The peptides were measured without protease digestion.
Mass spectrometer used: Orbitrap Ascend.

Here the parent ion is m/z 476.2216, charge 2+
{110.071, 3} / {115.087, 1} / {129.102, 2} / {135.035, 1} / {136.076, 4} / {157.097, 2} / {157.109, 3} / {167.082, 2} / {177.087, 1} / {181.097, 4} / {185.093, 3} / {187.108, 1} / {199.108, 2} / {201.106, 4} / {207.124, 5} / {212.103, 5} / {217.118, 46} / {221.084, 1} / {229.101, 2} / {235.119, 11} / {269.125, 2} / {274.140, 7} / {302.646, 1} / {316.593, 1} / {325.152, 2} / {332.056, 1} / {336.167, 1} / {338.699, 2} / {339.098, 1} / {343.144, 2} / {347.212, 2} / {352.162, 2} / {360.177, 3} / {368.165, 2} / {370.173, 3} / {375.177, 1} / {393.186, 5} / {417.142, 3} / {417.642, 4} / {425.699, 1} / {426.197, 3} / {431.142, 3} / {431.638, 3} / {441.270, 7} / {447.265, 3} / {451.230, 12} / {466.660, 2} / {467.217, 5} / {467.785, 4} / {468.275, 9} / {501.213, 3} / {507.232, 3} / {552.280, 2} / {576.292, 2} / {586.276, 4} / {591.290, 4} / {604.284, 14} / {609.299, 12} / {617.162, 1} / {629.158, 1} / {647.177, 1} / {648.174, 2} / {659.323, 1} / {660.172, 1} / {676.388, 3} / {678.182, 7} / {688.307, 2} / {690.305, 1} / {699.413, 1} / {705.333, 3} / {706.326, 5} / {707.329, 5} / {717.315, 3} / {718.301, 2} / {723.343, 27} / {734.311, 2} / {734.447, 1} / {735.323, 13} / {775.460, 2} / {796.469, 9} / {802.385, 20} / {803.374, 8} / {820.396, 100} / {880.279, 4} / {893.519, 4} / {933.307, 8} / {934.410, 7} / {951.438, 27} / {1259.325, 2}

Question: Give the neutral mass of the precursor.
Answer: 950.429 Da, calculated as (m/z − 1.00728) × 2.

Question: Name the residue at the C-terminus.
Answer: Threonine, written T.

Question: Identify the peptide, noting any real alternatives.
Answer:
* MPNGTPHPT - 99%

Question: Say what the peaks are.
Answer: 110.07 immonium H; 199.11 y2-H2O; 201.11 a2; 207.12 internal PH-CO; 212.10 internal PN; 217.12 y2; 229.10 b2; 235.12 internal PH; 269.13 internal PNG; 336.17 y3-H2O; 343.14 b3; 368.17 b7++; 370.17 internal PNGT; 393.19 internal GTPH; 451.23 y4; 467.22 precursor-H2O++; 501.21 b5; 552.28 y5; 591.29 y6-H2O; 604.28 internal PNGTPH; 609.30 y6; 705.33 y7-H2O; 707.33 a7; 717.32 b7-H2O; 718.30 b7-NH3; 723.34 y7; 735.32 b7; 802.39 y8-H2O; 803.37 y8-NH3; 820.40 y8; 951.44 precursor

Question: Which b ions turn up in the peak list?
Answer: b2, b3, b5 and b7.

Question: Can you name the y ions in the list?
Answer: y2, y4, y5, y6, y7 and y8.

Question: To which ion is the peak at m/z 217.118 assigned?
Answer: m/z 217.118 represents y2, namely the last 2 residues (PT), charge 1+.

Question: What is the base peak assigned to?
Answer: m/z 820.396 corresponds to y8, i.e. the last 8 residues (PNGTPHPT), charge 1+.